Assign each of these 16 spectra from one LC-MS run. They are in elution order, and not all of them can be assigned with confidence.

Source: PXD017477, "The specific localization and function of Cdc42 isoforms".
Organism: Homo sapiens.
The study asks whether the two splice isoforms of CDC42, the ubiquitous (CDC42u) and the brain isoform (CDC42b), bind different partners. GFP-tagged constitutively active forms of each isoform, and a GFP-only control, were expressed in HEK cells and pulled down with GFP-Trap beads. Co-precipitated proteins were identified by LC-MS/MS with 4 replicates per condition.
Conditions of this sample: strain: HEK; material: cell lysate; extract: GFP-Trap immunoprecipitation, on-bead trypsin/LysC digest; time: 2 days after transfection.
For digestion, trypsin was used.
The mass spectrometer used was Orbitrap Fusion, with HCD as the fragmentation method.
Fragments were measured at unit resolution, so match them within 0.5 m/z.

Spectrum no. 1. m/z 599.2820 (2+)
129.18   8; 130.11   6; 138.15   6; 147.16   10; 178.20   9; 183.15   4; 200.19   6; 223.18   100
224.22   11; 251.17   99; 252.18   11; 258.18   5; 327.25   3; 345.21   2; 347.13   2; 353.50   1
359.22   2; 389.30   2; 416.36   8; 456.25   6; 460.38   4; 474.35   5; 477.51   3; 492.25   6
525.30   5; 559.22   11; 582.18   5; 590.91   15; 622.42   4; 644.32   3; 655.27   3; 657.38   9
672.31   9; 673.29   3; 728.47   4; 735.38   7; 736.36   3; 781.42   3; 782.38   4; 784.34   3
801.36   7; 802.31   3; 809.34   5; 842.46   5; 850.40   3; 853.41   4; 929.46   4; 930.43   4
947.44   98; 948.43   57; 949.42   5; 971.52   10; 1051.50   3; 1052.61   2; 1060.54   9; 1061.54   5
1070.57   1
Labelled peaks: y1 at 147.16, y3 at 389.30, y4 at 492.25, y6 at 735.38, y7 at 850.40, y8 at 947.44, y9 at 1060.54, b2 at 251.17, b7 at 809.34, b9 at 1051.50, y1-H2O at 129.18, y2-H2O at 258.18, y8-H2O at 929.46, b5-H2O at 559.22, a2 at 223.18, a7 at 781.42, y6 isotope at 736.36, y8 isotope at 948.43, b9 isotope at 1052.61, y9 isotope at 1061.54
Call: HLPDNECIEK
Confidence in the match: 90%

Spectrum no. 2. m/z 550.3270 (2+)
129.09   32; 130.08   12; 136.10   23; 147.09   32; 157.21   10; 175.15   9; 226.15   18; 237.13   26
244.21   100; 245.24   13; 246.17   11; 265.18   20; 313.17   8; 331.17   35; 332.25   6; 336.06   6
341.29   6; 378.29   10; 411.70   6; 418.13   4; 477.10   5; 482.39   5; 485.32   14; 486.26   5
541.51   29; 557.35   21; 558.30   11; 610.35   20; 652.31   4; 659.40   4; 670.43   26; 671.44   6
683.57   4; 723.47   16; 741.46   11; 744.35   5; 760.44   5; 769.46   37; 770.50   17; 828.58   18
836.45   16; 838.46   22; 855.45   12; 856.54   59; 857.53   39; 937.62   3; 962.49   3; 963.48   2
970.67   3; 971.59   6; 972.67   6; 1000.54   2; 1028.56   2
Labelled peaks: y1 at 147.09, y2 at 244.21, y3 at 331.17, y9 at 1028.56, b3 at 341.29, b5 at 557.35, b6 at 670.43, b7 at 769.46, b8 at 856.54, y1-H2O at 129.09, y2-H2O at 226.15, b6-H2O at 652.31, b8-H2O at 838.46, a2 at 157.21, a8 at 828.58, y3-H2O or a3 at 313.17, y7-H2O or a7 at 741.46, prec-H2O²⁺ at 541.51, b6 isotope at 671.44, b7 isotope at 770.50, b8 isotope at 857.53
Call: ALRTDLVSPK
Confidence in the match: 99%

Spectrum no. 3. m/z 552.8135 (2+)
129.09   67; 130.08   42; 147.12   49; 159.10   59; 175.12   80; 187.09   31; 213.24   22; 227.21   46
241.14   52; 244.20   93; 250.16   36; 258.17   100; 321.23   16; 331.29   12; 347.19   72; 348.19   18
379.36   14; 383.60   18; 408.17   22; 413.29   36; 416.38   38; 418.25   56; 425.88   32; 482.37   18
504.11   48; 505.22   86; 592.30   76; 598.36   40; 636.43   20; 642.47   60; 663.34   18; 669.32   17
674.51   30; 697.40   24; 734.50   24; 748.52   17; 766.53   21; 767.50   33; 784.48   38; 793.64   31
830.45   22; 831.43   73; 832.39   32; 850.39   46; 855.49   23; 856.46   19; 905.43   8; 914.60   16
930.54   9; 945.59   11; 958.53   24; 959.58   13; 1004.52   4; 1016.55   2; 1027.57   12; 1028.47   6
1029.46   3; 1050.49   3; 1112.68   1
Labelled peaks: y1 at 147.12, y2 at 250.16, y3 at 321.23, y4 at 408.17, y8 at 748.52, b2 at 244.20, b6 at 598.36, b7 at 697.40, b8 at 784.48, b9 at 855.49, b10 at 958.53, y1-H2O at 129.09, b2-NH3 at 227.21, b5-NH3 at 482.37, b8-H2O at 766.53, b8-NH3 at 767.50, a10 at 930.54, b10 isotope at 959.58
Call: SRLAAVVSACK
Confidence in the match: 90%

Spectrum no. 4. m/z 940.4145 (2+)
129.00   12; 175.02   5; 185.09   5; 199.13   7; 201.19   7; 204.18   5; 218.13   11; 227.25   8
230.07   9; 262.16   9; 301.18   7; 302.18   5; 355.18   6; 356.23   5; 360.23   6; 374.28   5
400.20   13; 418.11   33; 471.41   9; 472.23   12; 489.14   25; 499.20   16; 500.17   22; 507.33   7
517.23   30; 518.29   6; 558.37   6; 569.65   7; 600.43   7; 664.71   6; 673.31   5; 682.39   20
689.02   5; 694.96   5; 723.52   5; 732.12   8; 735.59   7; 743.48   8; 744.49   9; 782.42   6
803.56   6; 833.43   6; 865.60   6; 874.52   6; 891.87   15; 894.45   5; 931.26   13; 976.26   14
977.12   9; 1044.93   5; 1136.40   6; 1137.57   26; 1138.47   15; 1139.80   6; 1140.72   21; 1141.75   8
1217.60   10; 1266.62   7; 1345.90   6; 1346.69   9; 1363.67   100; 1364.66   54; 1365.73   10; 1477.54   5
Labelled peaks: y2 at 262.16, y4 at 507.33, y6 at 782.42, y9 at 1137.57, y10 at 1266.62, y11 at 1363.67, y11²⁺ at 682.39, y12²⁺ at 732.12, b2 at 201.19, b4 at 418.11, b5 at 517.23, b13²⁺ at 744.49, y7-NH3 at 894.45, y11-NH3 at 1346.69, y11-H2O²⁺ at 673.31, b4-H2O at 400.20, b5-H2O at 499.20, b5-NH3 at 500.17, a5 or y4-H2O at 489.14, prec-H2O²⁺ at 931.26, b5 isotope at 518.29, y9 isotope at 1138.47, y11 isotope at 1364.66
Call: EACNVPEPEEKFNMDK
Confidence in the match: 90%

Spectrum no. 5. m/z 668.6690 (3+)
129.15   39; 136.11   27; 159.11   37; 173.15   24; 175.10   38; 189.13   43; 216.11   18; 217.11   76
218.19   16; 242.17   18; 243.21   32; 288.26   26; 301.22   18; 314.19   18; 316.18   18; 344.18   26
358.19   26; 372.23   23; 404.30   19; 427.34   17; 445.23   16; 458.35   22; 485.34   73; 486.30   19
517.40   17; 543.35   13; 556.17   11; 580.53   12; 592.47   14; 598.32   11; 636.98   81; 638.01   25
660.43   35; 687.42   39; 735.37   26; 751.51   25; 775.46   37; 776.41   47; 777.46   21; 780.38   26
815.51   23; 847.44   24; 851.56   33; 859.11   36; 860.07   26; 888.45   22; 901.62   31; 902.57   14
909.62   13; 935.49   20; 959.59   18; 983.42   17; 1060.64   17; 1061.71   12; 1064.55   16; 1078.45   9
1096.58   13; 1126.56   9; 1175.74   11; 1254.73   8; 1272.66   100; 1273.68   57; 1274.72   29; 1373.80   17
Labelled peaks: y3 at 404.30, y4 at 517.40, y6 at 775.46, y7 at 888.45, y8 at 959.59, y9 at 1060.64, y10 at 1175.74, y11 at 1272.66, y11²⁺ at 636.98, y12 at 1373.80, y12²⁺ at 687.42, y14²⁺ at 751.51, y16²⁺ at 815.51, y17²⁺ at 859.11, b2 at 217.11, b3 at 288.26, y1-H2O at 129.15, y11-H2O at 1254.73, b16-H2O²⁺ at 735.37, a2 at 189.13, y9 isotope at 1061.71, y11 isotope at 1273.68
Call: LCASGAGATPDTAIEEIKEK
Confidence in the match: 90%

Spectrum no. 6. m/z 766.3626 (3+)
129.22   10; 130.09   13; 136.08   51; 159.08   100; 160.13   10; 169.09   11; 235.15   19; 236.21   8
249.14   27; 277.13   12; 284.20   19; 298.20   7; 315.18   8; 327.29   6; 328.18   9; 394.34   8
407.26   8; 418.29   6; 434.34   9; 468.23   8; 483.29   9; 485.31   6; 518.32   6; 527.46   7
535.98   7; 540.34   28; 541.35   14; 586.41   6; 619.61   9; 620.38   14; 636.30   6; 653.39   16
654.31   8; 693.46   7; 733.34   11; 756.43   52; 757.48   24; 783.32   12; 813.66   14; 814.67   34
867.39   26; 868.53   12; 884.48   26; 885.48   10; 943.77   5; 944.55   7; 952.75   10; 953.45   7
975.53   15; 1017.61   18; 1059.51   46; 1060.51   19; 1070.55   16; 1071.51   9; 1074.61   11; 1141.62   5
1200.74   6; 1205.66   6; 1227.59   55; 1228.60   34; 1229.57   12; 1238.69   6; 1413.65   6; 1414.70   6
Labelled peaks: y2 at 284.20, y4 at 483.29, y5 at 540.34, y6 at 653.39, y6²⁺ at 327.29, y7 at 756.43, y8 at 884.48, y9 at 1070.55, y9²⁺ at 535.98, y10 at 1141.62, y11 at 1238.69, b2 at 277.13, b9 at 944.55, b10 at 1059.51, b12 at 1227.59, b13 at 1413.65, b18²⁺ at 943.77, y1-H2O at 129.22, y1-NH3 at 130.09, y3-H2O at 394.34, y6-NH3 at 636.30, y8-NH3 at 867.39, a2 at 249.14, immonium Y at 136.08, immonium W at 159.08, y6 isotope at 654.31, y7 isotope at 757.48, y8-NH3 isotope at 868.53, y8 isotope at 885.48, b10 isotope at 1060.51, y9 isotope at 1071.51, b12 isotope at 1228.60, b13 isotope at 1414.70
Call: YLSDLHASGDPAWQCIGAQHK
Confidence in the match: 90%

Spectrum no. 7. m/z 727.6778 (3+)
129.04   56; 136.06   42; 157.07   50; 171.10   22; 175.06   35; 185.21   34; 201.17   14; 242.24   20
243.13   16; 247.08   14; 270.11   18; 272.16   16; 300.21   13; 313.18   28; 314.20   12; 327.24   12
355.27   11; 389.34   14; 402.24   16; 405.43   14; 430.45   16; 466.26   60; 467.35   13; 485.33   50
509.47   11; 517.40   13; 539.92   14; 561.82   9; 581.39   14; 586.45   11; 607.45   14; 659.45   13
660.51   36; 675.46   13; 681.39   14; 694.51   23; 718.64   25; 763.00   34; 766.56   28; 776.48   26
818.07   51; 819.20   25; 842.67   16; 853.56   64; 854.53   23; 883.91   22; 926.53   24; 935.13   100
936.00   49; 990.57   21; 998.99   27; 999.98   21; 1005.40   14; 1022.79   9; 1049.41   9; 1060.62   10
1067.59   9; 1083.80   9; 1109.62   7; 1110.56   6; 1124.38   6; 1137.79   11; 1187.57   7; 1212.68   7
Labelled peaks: y1 at 175.06, y3 at 402.24, y4 at 517.40, y14²⁺ at 766.56, y15²⁺ at 818.07, y16²⁺ at 853.56, y17²⁺ at 935.13, y18²⁺ at 998.99, b2 at 185.21, b3 at 313.18, b10 at 1005.40, a2 or y1-H2O at 157.07, immonium Y at 136.06
Call: ALQYACGNALVCDNVEDARR
Confidence in the match: 90%

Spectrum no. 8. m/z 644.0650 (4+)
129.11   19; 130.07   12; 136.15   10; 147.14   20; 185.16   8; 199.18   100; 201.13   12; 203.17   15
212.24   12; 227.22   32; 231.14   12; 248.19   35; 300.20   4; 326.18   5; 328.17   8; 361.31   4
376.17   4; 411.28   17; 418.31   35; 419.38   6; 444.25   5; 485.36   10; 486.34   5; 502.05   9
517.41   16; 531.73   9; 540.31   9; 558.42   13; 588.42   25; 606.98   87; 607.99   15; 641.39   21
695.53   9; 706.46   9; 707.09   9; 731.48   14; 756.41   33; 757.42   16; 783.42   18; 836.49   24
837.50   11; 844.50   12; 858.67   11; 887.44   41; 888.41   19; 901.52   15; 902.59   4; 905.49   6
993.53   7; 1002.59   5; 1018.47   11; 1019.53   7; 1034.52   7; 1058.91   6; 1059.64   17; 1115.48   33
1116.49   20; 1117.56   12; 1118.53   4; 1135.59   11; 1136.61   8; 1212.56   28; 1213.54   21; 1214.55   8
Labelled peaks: y1 at 147.14, y2 at 248.19, y3 at 411.28, y4 at 540.31, y5 at 641.39, y6 at 756.41, y7 at 887.44, y8 at 1034.52, b5 at 444.25, y1-H2O at 129.11, y2-NH3 at 231.14, b2-H2O at 199.18, immonium Y at 136.15, y6 isotope at 757.42, y7 isotope at 888.41
Call: ICAVGITKLLTECPPM[+15.9949]MDTEYTK
Confidence in the match: 75%
Next best: ICAVGITKLLTECPPMM[+15.9949]DTEYTK (confidence 10%)
Positional isomers that this scan does not fully resolve.

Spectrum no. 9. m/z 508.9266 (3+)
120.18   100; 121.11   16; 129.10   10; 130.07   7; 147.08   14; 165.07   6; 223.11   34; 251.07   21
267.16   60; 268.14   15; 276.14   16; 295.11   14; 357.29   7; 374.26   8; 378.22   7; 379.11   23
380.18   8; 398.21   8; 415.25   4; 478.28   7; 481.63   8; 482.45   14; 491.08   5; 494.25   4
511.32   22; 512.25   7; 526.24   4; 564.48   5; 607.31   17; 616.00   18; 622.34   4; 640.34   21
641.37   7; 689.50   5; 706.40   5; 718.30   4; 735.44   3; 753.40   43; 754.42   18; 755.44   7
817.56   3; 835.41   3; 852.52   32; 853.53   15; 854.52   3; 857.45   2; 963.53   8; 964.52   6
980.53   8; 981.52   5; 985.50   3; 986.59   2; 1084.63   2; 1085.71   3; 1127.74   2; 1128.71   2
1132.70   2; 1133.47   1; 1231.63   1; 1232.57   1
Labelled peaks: y1 at 147.08, y3 at 374.26, y4 at 511.32, y5 at 640.34, y6 at 753.40, y7 at 852.52, y8 at 980.53, y8²⁺ at 491.08, y9 at 1127.74, y9²⁺ at 564.48, y10²⁺ at 616.00, y11²⁺ at 689.50, b2 at 295.11, b3 at 398.21, y1-H2O at 129.10, y3-NH3 at 357.29, y4-NH3 at 494.25, y5-H2O at 622.34, y6-H2O at 735.44, y8-NH3 at 963.53, a2 at 267.16, immonium F at 120.18, y4 isotope at 512.25, y5 isotope at 641.37, y6 isotope at 754.42, y7 isotope at 853.53, y8-NH3 isotope at 964.52, y8 isotope at 981.52, y9 isotope at 1128.71
Call: FFCFQVLEHQVK
Confidence in the match: 90%

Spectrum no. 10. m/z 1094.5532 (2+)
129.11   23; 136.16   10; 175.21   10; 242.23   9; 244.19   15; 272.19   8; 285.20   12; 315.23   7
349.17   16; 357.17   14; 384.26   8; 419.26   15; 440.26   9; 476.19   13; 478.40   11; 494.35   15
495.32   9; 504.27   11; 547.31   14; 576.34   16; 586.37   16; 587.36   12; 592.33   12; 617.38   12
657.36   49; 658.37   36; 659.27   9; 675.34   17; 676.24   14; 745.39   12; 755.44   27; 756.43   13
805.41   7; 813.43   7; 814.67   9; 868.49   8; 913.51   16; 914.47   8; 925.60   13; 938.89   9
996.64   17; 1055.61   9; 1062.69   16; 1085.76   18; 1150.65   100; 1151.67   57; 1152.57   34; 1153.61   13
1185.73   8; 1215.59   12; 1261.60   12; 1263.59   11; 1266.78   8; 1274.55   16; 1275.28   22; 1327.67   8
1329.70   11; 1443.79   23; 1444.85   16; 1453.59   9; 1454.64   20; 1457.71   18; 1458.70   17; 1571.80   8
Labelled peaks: y3 at 349.17, y4 at 478.40, y5 at 592.33, y6 at 755.44, y7 at 868.49, y8 at 925.60, y9 at 996.64, y14 at 1443.79, y15 at 1571.80, b2 at 242.23, b3 at 357.17, b4 at 504.27, b5 at 617.38, b6 at 745.39, b12 at 1263.59, y1-H2O at 129.11, b10-NH3 at 1062.69, prec-H2O²⁺ at 1085.76, immonium Y at 136.16, y6 isotope at 756.43, y14 isotope at 1444.85
Call: IKDFLQGSSCIAGIYNETTK
Confidence in the match: 90%

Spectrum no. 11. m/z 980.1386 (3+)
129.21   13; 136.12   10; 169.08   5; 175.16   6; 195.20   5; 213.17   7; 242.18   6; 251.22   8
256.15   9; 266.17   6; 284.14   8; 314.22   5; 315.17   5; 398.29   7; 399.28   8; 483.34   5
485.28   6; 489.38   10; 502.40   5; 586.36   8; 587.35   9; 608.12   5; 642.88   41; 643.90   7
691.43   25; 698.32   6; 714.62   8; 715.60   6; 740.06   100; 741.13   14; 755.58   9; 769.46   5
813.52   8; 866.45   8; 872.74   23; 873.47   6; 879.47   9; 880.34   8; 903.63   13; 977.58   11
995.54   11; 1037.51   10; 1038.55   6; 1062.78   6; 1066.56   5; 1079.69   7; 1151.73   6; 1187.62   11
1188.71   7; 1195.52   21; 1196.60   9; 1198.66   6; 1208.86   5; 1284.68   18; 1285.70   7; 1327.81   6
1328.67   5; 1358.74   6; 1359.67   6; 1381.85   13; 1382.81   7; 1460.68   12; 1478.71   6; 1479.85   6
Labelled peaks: y1 at 175.16, y9 at 977.58, y9²⁺ at 489.38, y11 at 1187.62, y12 at 1284.68, y12²⁺ at 642.88, y13 at 1381.85, y13²⁺ at 691.43, y14 at 1478.71, y14²⁺ at 740.06, y17²⁺ at 872.74, b11 at 1066.56, b12 at 1195.52, b15 at 1460.68, immonium Y at 136.12, y11 isotope at 1188.71, b12 isotope at 1196.60, y14 isotope at 1479.85
Call: AEPASPAQDAQEPPAPPPPLPPYASCSPR
Confidence in the match: 90%

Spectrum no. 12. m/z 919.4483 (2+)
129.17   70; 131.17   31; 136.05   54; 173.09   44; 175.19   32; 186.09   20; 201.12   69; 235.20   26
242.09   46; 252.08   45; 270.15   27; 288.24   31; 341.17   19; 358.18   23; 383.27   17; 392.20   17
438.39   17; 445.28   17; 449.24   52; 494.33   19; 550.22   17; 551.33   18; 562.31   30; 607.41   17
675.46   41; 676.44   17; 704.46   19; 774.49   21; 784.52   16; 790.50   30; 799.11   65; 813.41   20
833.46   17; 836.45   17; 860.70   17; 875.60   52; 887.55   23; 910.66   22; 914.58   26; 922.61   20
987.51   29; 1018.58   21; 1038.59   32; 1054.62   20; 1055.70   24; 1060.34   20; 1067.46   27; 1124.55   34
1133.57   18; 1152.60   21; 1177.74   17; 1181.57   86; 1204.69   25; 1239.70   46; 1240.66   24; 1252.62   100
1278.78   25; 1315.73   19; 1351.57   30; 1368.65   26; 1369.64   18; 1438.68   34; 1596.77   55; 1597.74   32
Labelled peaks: y1 at 175.19, y4 at 392.20, y5 at 449.24, y6 at 562.31, y7 at 675.46, y8 at 774.49, y9 at 875.60, y9²⁺ at 438.39, y10 at 1038.59, y11 at 1152.60, y12 at 1239.70, y13 at 1368.65, y15 at 1596.77, y15²⁺ at 799.11, b2 at 242.09, prec-H2O²⁺ at 910.66, immonium Y at 136.05, y7 isotope at 676.44, y12 isotope at 1240.66, y13 isotope at 1369.64, y15 isotope at 1597.74
Call: LQPMESNYTVLIGGCGR
Confidence in the match: 90%

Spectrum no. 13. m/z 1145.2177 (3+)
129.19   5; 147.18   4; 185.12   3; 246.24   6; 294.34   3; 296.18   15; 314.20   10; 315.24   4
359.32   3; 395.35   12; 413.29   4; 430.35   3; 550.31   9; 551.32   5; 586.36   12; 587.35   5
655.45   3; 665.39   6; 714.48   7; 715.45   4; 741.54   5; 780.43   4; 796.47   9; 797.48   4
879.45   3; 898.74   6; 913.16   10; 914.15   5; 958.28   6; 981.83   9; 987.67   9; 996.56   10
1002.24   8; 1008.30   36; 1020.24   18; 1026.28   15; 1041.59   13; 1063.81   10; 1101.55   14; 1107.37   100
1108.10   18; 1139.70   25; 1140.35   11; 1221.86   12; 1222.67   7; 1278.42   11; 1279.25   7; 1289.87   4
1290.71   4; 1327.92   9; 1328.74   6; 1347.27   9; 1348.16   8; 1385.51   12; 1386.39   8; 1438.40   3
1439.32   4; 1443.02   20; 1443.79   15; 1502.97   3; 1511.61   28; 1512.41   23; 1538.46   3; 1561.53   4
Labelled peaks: y1 at 147.18, y2 at 246.24, y3 at 359.32, y4 at 430.35, y7 at 741.54, y16²⁺ at 913.16, y21²⁺ at 1221.86, y22²⁺ at 1278.42, y23²⁺ at 1327.92, y24²⁺ at 1385.51, y26²⁺ at 1511.61, y26³⁺ at 1008.30, y29³⁺ at 1107.37, b3 at 314.20, b5 at 550.31, b6 at 665.39, b7 at 780.43, b8 at 879.45, b23²⁺ at 1347.27, b27²⁺ at 1538.46, b28³⁺ at 1063.81, y1-H2O at 129.19, b3-H2O at 296.18, a2 at 185.12, y25²⁺ or b25-H2O²⁺ at 1443.02
Call: DPTVHDDVLELEMDELNRHECMAPLTALVK
Confidence in the match: 90%

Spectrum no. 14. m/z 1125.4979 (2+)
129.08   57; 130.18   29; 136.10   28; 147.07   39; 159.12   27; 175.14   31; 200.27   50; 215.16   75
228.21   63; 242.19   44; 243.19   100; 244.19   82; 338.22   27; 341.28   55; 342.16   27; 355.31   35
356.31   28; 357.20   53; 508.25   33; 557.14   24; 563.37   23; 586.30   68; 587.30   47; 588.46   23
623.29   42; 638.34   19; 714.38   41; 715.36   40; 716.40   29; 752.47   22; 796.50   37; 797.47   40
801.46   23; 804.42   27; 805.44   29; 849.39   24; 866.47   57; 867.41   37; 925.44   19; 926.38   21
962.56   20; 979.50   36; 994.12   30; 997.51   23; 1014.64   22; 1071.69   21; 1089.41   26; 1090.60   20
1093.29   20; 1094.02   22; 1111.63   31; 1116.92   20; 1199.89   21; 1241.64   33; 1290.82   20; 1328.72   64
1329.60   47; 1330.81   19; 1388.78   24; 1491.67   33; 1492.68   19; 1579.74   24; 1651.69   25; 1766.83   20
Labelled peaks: y1 at 147.07, y4 at 508.25, y5 at 623.29, y6 at 752.47, y7 at 866.47, y8 at 979.50, y10 at 1241.64, y11 at 1328.72, y12 at 1491.67, y14 at 1651.69, y15 at 1766.83, b2 at 243.19, y1-H2O at 129.08, y2-H2O at 228.21, y7-NH3 at 849.39, b3-H2O at 338.22, b6-H2O at 638.34, a2 at 215.16, immonium Y at 136.10, y7 isotope at 867.41, y11 isotope at 1329.60, y12 isotope at 1492.68
Call: ELLQDGCYSDFLNEDFDVK
Confidence in the match: 90%

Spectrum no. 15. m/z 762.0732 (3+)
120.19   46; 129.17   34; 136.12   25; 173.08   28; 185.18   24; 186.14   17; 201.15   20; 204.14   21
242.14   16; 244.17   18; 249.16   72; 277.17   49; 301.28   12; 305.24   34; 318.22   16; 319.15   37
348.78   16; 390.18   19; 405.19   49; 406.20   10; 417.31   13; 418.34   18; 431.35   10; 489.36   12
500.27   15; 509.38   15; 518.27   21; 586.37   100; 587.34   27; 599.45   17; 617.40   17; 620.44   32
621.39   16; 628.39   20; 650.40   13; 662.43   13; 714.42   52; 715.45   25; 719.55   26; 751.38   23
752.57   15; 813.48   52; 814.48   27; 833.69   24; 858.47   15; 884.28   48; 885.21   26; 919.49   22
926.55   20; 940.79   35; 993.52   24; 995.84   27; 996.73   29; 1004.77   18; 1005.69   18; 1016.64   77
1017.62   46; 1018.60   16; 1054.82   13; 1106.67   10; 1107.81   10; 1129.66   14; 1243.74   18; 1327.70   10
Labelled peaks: y2 at 204.14, y3 at 305.24, y4 at 418.34, y6 at 620.44, y9 at 919.49, y10 at 1016.64, y11 at 1129.66, y12 at 1243.74, y16²⁺ at 833.69, y17²⁺ at 884.28, y18²⁺ at 940.79, y19²⁺ at 1004.77, b2 at 277.17, b3 at 405.19, b4 at 518.27, y1-H2O at 129.17, b6-H2O at 714.42, a2 at 249.16, b4-H2O or y5-NH3 at 500.27, y7 or y14²⁺ at 719.55, immonium F at 120.19, b3 isotope at 406.20, y6 isotope at 621.39, y10 isotope at 1017.62
Call: FEQLTLDGHNLPSLVCVITGK
Confidence in the match: 90%

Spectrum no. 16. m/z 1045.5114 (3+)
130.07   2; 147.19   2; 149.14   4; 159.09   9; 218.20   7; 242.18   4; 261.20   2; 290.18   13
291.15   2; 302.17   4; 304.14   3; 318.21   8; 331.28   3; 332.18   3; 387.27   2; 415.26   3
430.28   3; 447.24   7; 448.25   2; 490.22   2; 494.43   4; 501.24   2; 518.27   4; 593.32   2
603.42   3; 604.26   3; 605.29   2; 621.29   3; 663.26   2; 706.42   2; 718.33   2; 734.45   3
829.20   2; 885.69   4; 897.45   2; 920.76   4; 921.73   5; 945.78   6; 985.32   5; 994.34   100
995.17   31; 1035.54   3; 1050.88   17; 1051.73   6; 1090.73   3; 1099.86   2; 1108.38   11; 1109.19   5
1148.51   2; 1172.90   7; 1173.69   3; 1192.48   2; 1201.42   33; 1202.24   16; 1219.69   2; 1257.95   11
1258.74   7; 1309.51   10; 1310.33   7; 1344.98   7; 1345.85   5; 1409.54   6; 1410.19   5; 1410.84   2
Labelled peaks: y1 at 147.19, y2 at 218.20, y3 at 331.28, y4 at 494.43, y8 at 920.76, y10 at 1090.73, y11 at 1219.69, y17²⁺ at 945.78, y18²⁺ at 994.34, y19²⁺ at 1050.88, y21²⁺ at 1172.90, y22²⁺ at 1201.42, y23²⁺ at 1257.95, y24²⁺ at 1309.51, y25²⁺ at 1344.98, y26²⁺ at 1409.54, b2 at 318.21, b3 at 447.24, b4 at 518.27, b5 at 621.29, b6 at 734.45, b9 at 1035.54, b10 at 1148.51, a2 at 290.18, a4 at 490.22, y20²⁺ or b20²⁺ at 1108.38, immonium W at 159.09, b3 isotope at 448.25
Call: WMEACLGEDLPPTTELEEGLRNGVYLAK
Confidence in the match: 90%